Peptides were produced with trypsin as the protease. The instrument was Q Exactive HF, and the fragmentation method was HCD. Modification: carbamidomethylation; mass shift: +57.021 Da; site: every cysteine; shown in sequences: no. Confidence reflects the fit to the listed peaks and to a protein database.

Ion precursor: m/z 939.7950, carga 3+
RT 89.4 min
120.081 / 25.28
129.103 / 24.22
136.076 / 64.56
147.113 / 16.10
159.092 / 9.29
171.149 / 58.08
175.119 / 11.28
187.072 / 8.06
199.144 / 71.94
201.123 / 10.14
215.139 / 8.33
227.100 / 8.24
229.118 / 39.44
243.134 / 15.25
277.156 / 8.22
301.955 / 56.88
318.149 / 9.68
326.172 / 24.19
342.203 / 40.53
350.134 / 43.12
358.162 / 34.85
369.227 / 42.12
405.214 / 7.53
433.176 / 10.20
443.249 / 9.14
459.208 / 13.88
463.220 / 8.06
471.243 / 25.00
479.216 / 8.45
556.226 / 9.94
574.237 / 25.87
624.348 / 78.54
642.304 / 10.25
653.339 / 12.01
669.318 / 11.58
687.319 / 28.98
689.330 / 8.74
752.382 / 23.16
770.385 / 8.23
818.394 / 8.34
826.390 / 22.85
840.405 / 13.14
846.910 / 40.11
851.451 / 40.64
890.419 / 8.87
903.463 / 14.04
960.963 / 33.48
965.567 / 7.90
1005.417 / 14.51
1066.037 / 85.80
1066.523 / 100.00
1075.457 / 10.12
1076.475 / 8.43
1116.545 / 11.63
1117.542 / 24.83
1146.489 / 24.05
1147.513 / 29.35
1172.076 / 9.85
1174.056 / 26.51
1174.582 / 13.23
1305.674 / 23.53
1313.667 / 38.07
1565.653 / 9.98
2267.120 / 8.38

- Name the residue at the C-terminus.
  R, that is, arginine.

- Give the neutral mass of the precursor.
  2816.363 Da, i.e. (m/z − 1.00728) × 3.

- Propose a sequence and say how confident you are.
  {"LDLEDTPIDIGGSADGPHYNIPSAPPR": "99%"}

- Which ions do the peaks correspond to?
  [(175.12, "y1+"), (369.23, "y3+"), (624.35, "y6+"), (1305.67, "y12+"), (653.34, "y12++"), (818.39, "y16++"), (846.91, "y17++"), (903.46, "y18++"), (960.96, "y19++"), (1066.04, "y21++"), (1116.55, "y22++"), (1174.06, "y23++"), (229.12, "b2+"), (342.20, "b3+"), (471.24, "b4+"), (687.32, "b6+"), (669.32, "b6-H2O+"), (201.12, "a2+"), (443.25, "a4+"), (326.17, "int(PID)"), (358.16, "int(DLE)"), (459.21, "int(LEDT)"), (136.08, "imm(Y)")]

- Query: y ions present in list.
  y1, y3, y6, y12, y16, y17, y18, y19, y21, y22 and y23.

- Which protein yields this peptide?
  DGCR14-like protein (F17A17.13, Q9S7V6), residues 375 to 401.

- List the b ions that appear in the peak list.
  b2, b3, b4 and b6.

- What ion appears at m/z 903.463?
  It is y18++ at m/z 903.463: the last 18 residues (IGGSADGPHYNIPSAPPR), charge 2+.